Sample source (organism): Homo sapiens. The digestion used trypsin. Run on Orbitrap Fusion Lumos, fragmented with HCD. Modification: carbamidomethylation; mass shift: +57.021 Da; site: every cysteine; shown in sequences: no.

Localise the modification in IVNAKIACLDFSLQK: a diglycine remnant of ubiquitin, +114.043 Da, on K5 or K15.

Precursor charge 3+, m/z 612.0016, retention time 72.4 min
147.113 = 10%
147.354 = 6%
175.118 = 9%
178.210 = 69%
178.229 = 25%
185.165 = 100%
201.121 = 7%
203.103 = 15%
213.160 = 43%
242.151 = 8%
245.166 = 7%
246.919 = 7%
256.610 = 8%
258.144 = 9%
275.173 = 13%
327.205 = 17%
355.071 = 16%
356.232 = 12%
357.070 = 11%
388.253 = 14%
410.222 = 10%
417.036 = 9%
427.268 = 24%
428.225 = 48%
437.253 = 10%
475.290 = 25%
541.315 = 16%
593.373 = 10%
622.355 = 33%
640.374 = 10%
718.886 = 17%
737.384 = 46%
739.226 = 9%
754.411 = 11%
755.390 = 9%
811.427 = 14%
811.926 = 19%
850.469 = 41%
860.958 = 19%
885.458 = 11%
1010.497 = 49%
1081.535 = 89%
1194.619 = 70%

The modified site is K5, giving IVNAK[GG]IACLDFSLQK. Putting the modification on K5 matches y8 at 1010.497, y9 at 1081.535 and y10 at 1194.619; putting it on K15 does not.

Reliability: 99%
Peak labels:
147.113  y1 +K
275.173  y2 +Q
388.253  y3 +L
475.290  y4 +S
622.355  y5 +F
737.384  y6 +D
850.469  y7 +L
1010.497  y8 +C
1081.535  y9 +A
1194.619  y10 +I
718.886  y11^2+ +K[GG]
754.411  y12^2+ +A
811.427  y13^2+ +N
860.958  y14^2+ +V
213.160  b2 +IV
327.205  b3 +N
640.374  b5 +AK[GG]
258.144  y2-17
185.165  a2
242.151  internal-LQ
356.232  internal-K[GG]I
427.268  internal-AK[GG]I
428.225  internal-NAK[GG]
811.926  y13^2+ isotope